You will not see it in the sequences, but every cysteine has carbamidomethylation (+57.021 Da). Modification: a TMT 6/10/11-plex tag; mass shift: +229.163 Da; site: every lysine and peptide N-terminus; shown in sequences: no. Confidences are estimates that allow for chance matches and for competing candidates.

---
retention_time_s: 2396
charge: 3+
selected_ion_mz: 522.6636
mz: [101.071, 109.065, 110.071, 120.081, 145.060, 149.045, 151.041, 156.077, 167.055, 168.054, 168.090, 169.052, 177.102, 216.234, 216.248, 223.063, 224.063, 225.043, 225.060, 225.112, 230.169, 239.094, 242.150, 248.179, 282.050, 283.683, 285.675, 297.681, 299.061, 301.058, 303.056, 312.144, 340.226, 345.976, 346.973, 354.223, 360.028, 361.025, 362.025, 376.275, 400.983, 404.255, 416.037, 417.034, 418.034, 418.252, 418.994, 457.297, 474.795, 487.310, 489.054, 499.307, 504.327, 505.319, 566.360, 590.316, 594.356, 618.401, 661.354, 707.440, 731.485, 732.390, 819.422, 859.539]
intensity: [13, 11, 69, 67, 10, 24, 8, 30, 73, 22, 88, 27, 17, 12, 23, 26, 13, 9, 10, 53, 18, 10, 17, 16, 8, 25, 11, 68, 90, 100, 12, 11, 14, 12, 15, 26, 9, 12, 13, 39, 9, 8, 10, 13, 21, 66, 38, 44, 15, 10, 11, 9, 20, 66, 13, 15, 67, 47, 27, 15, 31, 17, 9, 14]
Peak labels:
mz,ion
376.28,y1+
505.32,y2+
618.40,y3+
731.49,y4+
859.54,y5+
457.30,b2+
594.36,b3+
297.68,b3++
707.44,b4+
354.22,b4++
418.25,b5++
474.80,b6++
487.31,y2-H2O+
566.36,a3+
101.07,immonium Q
110.07,immonium H
230.17,whole tag
ID: VQHIQLLQ(deam)K
Probability: 0.99
Other possibilities: none close
Mods: deamidation on Q8 | Elemental formula: C66[13C]8H126N16[15N]2O18 | Bonds covered: 7 of 8 | Organism: Homo sapiens | Observed mass: 1564.969 Da

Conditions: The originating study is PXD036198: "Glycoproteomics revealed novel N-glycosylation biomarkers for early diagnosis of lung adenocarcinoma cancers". Sample from Homo sapiens. Plasma digested with trypsin, TMT 10plex labelled, high-pH fractionated, HILIC N-glycopeptide enrichment, PNGase F deglycosylation, C18 desalting; nanoLC-MS/MS on Q Exactive HF-X, data-dependent HCD top 20. Sample conditions: material: blood plasma; extract: HILIC-enriched N-glycopeptides, deglycosylated with PNGase F; mixed groups: stage I lung adenocarcinoma and healthy controls. Proteins were proteolysed with trypsin. Precursors were fragmented using HCD.